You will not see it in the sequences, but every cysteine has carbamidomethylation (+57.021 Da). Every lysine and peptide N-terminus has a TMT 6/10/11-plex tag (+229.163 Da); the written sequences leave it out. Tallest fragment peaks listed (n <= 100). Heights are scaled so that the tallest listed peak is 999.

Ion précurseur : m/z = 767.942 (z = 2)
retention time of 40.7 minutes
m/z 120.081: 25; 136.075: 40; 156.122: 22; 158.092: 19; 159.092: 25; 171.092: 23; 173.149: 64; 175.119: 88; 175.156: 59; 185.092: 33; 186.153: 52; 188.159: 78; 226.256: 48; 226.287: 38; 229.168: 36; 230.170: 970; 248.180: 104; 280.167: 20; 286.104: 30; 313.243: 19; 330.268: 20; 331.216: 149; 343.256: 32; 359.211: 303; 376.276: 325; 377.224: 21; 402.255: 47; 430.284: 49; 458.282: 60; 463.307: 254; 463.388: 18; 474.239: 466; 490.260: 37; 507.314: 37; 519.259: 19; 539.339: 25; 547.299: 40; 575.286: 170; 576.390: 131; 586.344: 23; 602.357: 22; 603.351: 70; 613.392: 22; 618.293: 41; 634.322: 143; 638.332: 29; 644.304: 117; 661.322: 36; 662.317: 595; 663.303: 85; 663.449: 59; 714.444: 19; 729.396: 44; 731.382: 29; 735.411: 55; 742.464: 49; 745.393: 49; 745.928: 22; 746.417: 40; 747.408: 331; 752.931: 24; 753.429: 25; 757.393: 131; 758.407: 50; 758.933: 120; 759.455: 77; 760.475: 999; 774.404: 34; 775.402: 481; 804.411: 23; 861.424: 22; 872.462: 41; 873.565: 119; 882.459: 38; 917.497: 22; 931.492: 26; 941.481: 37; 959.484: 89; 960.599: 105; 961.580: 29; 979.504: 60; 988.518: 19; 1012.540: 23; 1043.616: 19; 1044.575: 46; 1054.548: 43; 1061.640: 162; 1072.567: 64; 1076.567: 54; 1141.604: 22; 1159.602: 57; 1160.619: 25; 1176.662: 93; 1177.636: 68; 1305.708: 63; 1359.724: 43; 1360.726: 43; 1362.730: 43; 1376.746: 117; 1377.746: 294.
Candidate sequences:
1. EDTSLPSLSK [99%]
Modified residues: only the fixed ones; Monoisotopic mass: 1533.8656 Da; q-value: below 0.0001; From protein: Rho GTPase-activating protein 35 (ARHGAP35, Q9NRY4); Location: 998-1007; Stretches of unproven order: none
Fragment matches: {"y1": 376.28, "y2": 463.31, "y3": 576.39, "y5": 760.48, "y6": 873.57, "y7": 960.60, "y8": 1061.64, "y9": 1176.66, "b1": 359.21, "b2": 474.24, "b3": 575.29, "b4": 662.32, "b5": 775.40, "b6": 872.46, "b7": 959.48, "b8": 1072.57, "b9": 1159.60, "y5-H2O": 742.46, "b4-H2O": 644.30, "b5-H2O": 757.39, "b7-H2O": 941.48, "a1": 331.22, "a4": 634.32, "a5": 747.41, "a7": 931.49, "a8": 1044.58, "p-H2O^2": 758.93, "internal PS": 185.09, "whole tag": 230.17}

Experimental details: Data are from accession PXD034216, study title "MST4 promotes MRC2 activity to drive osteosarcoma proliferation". Sample from Homo sapiens. Digestion was done with trypsin. The spectra come from Orbitrap Fusion, and fragmentation was by HCD.